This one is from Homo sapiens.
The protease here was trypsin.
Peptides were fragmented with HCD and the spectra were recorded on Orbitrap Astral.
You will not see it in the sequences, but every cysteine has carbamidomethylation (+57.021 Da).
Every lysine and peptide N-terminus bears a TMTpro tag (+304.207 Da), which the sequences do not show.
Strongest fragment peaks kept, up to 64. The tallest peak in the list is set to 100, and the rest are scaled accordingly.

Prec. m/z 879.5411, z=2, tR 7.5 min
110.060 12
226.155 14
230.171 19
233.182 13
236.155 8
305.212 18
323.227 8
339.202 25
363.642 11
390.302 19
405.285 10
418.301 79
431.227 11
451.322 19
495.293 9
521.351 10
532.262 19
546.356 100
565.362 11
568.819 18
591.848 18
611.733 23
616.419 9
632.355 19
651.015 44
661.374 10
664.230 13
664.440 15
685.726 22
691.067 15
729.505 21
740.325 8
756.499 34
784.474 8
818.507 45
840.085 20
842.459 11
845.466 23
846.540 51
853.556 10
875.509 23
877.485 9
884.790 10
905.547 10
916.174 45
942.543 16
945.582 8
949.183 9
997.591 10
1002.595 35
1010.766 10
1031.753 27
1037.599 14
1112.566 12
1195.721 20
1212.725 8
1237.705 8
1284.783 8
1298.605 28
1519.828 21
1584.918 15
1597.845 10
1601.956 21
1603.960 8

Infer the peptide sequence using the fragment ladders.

Taking the precursor at m/z 879.5411 with its charge of 2+, we get a neutral mass of 1757.068 Da.

Here is the y series, read from the C-terminus and starting from water plus a proton (19.018):
y1 451.322: +432.304 = K(+304.21)
y(n) 565.362: +114.040 = possibly N, or G + G
y(n) 664.440: +99.078 = V
y(n) 818.507: +154.067 = maybe G + P; order not shown
y(n) 905.547: +87.040 = S
y(n) 1002.595: +97.048 = P
y(n) 1212.725: +210.130 = maybe L/I + P; order not shown
Final y -> MH+: 545.35 = maybe L/I + Q, after taking off the terminal +304.21; order not shown

Series: b; read from: N-terminus; start: a proton (1.007):
b1 418.301: +417.294 = L/I with the terminal +304.21
b2 546.356: +128.055 = Q
b4 756.499: +210.143 = maybe L/I + P; order not shown
b5 853.556: +97.057 = P

Putting the steps together: LQ[gap 210.143]PS[gap 154.067]V[gap 114.040]K. This is not a full sequence. Mass does not tell L from I, so L stands for either.

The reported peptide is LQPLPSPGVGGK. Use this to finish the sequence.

Gap 210.143 -> PL (210.137)
Gap 154.067 -> PG (154.074)
Gap 114.040 -> GG (114.043)
Peptide mass: 1757.070 Da (calculated).

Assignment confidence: 99%
Ions assigned:
- y1, 451.32
- y3, 565.36
- y4, 664.44
- y6, 818.51
- y7, 905.55
- y8, 1002.60
- y10, 1212.73
- b1, 418.30
- b2, 546.36
- b4, 756.50
- b5, 853.56
- y10-NH3, 1195.72
- a1, 390.30
- internal-QPL, 339.20